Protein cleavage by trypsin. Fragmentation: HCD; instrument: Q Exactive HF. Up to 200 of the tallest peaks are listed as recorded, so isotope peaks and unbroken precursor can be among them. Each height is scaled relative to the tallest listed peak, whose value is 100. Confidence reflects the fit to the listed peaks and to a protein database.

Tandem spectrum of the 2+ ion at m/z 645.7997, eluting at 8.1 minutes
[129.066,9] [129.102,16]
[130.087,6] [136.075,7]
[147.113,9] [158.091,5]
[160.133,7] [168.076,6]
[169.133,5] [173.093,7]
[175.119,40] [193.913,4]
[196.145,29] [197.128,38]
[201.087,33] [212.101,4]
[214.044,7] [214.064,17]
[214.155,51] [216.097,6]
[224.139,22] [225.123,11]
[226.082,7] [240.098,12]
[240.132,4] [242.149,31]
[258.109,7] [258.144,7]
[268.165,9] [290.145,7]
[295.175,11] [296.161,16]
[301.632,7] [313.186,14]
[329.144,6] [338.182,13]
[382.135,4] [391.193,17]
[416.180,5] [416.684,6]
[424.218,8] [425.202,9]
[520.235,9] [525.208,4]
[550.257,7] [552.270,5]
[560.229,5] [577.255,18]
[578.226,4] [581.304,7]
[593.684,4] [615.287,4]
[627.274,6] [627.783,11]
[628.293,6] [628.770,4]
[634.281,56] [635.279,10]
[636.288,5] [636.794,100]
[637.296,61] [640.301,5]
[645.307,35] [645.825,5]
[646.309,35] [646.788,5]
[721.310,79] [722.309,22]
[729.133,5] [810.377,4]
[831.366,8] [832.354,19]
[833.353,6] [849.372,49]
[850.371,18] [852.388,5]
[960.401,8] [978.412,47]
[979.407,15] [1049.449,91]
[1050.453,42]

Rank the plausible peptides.
QLAEQSGGETDR
Confidence: 0.99

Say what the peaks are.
{"636.794": "precursor-18^2", "1049.449": "y10", "721.310": "y7", "637.296": "precursor-18^2 13C", "634.281": "y6", "214.155": "a2", "849.372": "y8", "978.412": "y9", "1050.453": "y10 13C", "175.119": "y1", "201.087": "internal-AE", "242.149": "b2", "224.139": "b2-18", "722.309": "y7 13C", "850.371": "y8 13C", "577.255": "y5", "391.193": "y3", "296.161": "b3-17", "979.407": "y9 13C", "313.186": "b3", "240.098": "internal-EQ-18", "295.175": "b3-18", "225.123": "b2-17", "635.279": "y6 13C", "425.202": "b4-17", "520.235": "y4", "831.366": "y8-18", "960.401": "y9-18", "424.218": "b4-18", "173.093": "internal-AE-28", "258.109": "internal-EQ", "290.145": "y2", "329.144": "internal-AEQ", "216.097": "internal-QS", "416.180": "y8-18^2", "636.288": "y6 13C2", "560.229": "y5-17", "158.091": "y1-17"}

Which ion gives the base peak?
The m/z 636.794 peak is precursor-18^2, meaning the whole peptide after loss of water.